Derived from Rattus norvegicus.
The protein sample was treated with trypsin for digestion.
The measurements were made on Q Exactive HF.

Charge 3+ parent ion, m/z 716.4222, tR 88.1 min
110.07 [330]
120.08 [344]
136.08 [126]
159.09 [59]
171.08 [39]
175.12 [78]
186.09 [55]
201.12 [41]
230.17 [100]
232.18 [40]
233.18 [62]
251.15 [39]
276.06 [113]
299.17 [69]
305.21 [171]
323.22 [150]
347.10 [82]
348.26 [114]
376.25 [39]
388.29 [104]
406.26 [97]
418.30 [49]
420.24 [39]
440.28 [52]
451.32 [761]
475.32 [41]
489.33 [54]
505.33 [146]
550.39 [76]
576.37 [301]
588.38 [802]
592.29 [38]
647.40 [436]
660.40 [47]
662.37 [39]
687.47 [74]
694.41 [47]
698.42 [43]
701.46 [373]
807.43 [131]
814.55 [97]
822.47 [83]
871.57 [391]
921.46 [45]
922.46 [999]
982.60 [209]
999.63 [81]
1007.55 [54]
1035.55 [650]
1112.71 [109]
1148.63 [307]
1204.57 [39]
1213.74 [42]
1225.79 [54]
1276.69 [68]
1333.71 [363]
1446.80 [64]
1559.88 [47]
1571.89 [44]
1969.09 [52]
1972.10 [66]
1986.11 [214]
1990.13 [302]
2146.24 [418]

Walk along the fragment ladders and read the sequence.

Precursor m/z = 716.4222, charge = 3+, neutral mass = 2146.245 Da.

Beginning at water plus a proton (19.018), read the y ions from the C-terminus:
y1 451.32: +432.30 = K(+304.21)
y2 588.38: +137.06 = H
y3 701.46: +113.08 = L/I
y4 814.55: +113.09 = L/I
y5 871.57: +57.02 = G
y6 999.63: +128.06 = Q
y7 1112.71: +113.08 = L/I
y8 1225.79: +113.08 = L/I
y 1571.89: +346.10 = a gap that fits C(+57.02) + W (order open)
The gap from the last y ion to the whole peptide (MH+) is 575.36, which corresponds to a gap, left open

b ladder (N-terminus first), start = proton (1.007):
b1 406.26: +405.25 = T with the terminal +304.21
b2 505.33: +99.07 = V
b3 576.37: +71.04 = A
b4 647.40: +71.03 = A
b5 807.43: +160.03 = C(+57.02)
b6 922.46: +115.03 = D
b7 1035.55: +113.09 = L/I
b8 1148.63: +113.08 = L/I
b9 1276.69: +128.06 = Q
b10 1333.71: +57.02 = G
b11 1446.80: +113.09 = L/I
b12 1559.88: +113.08 = L/I
Difference between MH+ less water and the last b ion: 569.36 = a gap that fits H + K(+304.21) (order open)

The matching sequence is [+304.2071]-TVAAC[+57.0215]DLLQGLLHK[+304.2071], which has a calculated mass of 2146.243 Da. The steps do not tell L from I, so the letters chosen there are not shown by the ladders.

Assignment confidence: 99%
Peak assignments: 451.32 y1 +K[+304.2071], 588.38 y2 +H, 701.46 y3 +L, 814.55 y4 +L, 871.57 y5 +G, 999.63 y6 +Q, 1112.71 y7 +L, 1225.79 y8 +L, 1571.89 y11 +AC[+57.0215]D, 406.26 b1 +[+304.2071]-T, 505.33 b2 +V, 576.37 b3 +A, 647.40 b4 +A, 807.43 b5 +C[+57.0215], 922.46 b6 +D, 1035.55 b7 +L, 1148.63 b8 +L, 1276.69 b9 +Q, 1333.71 b10 +G, 1446.80 b11 +L, 1559.88 b12 +L, 982.60 y6-NH3, 1007.55 a7, 186.09 int. QG, 251.15 int. LH, 276.06 int. C[+57.0215]D, 299.17 int. LQG, 347.10 int. AC[+57.0215]D, 110.07 imm H, 305.21 cleaved tag